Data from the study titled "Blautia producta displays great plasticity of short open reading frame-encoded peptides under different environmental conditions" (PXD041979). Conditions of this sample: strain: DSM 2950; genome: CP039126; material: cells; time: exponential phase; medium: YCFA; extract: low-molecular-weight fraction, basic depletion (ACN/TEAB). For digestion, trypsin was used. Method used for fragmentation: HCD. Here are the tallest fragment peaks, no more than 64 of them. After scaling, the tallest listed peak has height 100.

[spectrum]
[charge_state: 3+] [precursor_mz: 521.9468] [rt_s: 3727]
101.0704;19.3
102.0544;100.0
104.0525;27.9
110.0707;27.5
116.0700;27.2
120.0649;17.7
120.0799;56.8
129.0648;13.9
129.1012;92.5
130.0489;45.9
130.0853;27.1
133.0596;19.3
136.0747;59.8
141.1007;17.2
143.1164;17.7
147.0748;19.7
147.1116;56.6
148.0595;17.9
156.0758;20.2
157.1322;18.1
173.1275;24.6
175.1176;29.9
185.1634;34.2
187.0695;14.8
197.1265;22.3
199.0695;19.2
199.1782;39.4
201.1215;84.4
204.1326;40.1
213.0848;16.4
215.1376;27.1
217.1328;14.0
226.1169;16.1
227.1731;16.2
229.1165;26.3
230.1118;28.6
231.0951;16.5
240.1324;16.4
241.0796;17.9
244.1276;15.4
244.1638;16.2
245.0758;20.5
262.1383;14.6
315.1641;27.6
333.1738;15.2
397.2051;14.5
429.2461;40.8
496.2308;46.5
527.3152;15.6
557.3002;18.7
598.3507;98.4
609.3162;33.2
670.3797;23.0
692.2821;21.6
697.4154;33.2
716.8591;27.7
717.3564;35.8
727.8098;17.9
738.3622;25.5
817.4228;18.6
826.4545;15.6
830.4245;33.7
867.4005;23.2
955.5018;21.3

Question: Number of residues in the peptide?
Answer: Residue count: 14.

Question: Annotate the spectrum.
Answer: 147.1116 -> y1; 204.1326 -> y2; 333.1738 -> y3; 496.2308 -> y4; 609.3162 -> y5; 738.3622 -> y6; 867.4005 -> y7; 527.3152 -> b5; 598.3507 -> b6; 697.4154 -> b7; 826.4545 -> b8; 955.5018 -> b9; 129.1012 -> y1-H2O; 130.0853 -> y1-NH3; 315.1641 -> y3-H2O; 102.0544 -> immonium E; 136.0747 -> immonium Y

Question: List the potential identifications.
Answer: KPLSTAVEEIYQ(deam)GK
Confidence in the match: 99%
Next best: none found

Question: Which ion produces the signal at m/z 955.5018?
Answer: m/z 955.5018 represents b9, namely the first 9 residues (KPLSTAVEE), charge 1+.

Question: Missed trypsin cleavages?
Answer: Missed cleavages: none.

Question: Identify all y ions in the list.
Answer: y1, y2, y3, y4, y5, y6 and y7.